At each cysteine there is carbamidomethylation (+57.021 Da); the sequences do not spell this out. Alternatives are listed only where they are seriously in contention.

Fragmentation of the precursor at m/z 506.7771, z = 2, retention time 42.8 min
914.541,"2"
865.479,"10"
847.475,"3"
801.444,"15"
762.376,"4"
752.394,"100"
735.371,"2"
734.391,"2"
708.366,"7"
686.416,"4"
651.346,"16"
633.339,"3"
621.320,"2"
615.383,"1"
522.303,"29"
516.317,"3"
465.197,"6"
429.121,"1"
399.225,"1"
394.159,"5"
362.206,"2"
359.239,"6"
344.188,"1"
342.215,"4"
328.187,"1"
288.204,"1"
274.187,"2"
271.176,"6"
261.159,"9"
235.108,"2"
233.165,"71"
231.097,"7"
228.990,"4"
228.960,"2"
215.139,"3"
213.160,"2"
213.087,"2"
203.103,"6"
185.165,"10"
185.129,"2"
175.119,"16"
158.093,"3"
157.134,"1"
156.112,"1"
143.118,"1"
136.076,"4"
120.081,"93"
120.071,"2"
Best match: unknown

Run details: Sample conditions: organism: Metallosphaera javensis; material: whole cells; treatment: none (host monoculture). Enzyme: trypsin. Instrument: Orbitrap Exploris 480, HCD.